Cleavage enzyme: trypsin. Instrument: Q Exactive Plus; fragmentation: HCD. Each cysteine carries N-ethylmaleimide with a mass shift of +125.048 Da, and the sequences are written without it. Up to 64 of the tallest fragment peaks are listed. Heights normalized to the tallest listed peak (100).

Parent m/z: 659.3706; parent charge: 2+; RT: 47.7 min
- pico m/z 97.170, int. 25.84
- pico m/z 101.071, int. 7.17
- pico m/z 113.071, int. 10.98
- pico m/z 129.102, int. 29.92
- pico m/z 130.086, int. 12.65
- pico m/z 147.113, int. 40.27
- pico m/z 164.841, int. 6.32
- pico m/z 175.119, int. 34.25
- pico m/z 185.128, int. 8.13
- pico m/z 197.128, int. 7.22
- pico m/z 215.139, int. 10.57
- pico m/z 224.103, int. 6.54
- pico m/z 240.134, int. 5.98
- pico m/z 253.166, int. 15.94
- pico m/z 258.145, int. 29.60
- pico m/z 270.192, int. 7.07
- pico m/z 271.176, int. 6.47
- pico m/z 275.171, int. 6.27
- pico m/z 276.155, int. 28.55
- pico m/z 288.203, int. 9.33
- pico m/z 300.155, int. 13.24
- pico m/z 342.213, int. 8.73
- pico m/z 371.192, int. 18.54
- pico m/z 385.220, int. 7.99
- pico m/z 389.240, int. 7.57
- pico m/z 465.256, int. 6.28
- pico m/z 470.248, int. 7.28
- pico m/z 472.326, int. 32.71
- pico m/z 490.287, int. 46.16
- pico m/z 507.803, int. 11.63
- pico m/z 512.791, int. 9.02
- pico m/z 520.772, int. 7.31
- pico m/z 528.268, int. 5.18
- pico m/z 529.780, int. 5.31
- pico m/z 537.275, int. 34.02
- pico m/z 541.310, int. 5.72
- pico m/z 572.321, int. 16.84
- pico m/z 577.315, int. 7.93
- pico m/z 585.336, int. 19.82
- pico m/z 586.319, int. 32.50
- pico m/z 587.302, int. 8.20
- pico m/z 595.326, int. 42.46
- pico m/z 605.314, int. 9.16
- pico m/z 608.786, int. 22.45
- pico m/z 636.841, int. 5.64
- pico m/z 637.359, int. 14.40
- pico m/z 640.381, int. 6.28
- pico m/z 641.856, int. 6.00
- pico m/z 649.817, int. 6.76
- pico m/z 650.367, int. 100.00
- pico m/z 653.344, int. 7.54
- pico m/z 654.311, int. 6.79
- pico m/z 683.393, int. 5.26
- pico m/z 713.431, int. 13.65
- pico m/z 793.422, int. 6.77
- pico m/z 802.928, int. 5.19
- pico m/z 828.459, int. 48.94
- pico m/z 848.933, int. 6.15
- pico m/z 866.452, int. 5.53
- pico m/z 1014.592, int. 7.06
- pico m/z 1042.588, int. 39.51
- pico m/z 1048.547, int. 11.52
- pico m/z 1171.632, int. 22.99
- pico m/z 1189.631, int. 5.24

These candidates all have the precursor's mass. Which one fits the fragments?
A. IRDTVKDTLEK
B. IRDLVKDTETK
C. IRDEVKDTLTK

A, IRDTVKDTLEK.

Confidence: very high
Peak labels:
y1+: 147.11
y2+: 276.16
y3+: 389.24
y4+: 490.29
y5+: 605.31
y9+: 1048.55
b2+: 270.19
b3+: 385.22
b5+: 585.34
b6+: 713.43
b7+: 828.46
b8++: 465.26
b9+: 1042.59
b10+: 1171.63
b10++: 586.32
y1-H2O+: 129.10
y1-NH3+: 130.09
y2-H2O+: 258.15
y5-H2O+: 587.30
b2-NH3+: 253.17
b9-H2O++: 512.79
b10-H2O++: 577.32
a9+: 1014.59
p-H2O++: 650.37
int(TL-H2O): 197.13
int(TL): 215.14